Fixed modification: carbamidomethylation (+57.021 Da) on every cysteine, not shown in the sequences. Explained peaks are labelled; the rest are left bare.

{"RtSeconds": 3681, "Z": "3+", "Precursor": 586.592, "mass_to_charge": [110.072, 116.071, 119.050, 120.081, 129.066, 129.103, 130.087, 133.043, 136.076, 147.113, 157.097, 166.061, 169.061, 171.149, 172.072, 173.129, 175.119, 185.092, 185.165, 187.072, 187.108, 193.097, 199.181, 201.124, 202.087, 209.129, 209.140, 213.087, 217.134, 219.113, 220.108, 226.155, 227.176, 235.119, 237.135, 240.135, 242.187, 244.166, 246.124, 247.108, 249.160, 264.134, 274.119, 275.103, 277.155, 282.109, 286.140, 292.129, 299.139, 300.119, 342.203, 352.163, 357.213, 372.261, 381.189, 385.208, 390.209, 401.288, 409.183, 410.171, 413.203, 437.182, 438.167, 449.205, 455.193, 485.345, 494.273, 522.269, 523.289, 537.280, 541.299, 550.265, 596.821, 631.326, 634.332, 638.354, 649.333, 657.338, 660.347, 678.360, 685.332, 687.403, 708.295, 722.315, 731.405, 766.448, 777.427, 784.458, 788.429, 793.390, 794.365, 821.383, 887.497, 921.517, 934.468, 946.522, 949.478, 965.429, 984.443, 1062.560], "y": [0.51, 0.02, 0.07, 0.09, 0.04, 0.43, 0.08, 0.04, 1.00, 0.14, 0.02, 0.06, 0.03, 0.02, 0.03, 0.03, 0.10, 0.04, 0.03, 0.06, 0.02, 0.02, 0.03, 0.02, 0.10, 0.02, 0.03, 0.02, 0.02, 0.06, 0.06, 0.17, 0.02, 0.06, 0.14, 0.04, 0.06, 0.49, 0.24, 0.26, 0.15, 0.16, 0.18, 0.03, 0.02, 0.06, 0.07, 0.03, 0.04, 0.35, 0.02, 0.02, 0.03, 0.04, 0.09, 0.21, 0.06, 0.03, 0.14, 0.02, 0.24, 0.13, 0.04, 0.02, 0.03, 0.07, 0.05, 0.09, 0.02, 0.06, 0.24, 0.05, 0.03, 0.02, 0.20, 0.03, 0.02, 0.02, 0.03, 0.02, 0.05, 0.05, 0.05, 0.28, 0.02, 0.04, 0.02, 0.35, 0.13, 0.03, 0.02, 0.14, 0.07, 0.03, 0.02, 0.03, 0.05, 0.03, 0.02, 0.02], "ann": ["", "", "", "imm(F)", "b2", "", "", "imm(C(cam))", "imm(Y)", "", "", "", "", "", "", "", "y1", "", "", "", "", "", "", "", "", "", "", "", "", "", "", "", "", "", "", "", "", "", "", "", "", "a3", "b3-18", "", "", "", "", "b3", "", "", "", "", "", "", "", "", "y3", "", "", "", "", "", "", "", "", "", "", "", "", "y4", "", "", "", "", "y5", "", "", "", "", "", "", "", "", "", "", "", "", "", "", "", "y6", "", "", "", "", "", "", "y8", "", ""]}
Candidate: AGYDGESIGNCPFSQR
Confidence: 0.99
Mods: only the fixed ones | Chemical formula: C73H108N22O27S | Calculated monoisotopic mass: 1756.7475 Da | Explained intensity: 22% | Bond coverage: 8 of 15 | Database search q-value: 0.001 | Measured neutral mass: 1756.754 Da

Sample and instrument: The analysed material came from Mus musculus. Recorded for this sample: strain: C57BL/6J; material: isolated lung alveolar type 2 cells; genotype: Sftpc I73T knock-in (I73T/CreERT). The enzyme used for digestion was trypsin. Tandem mass spectra were obtained on Q Exactive HF by means of HCD fragmentation.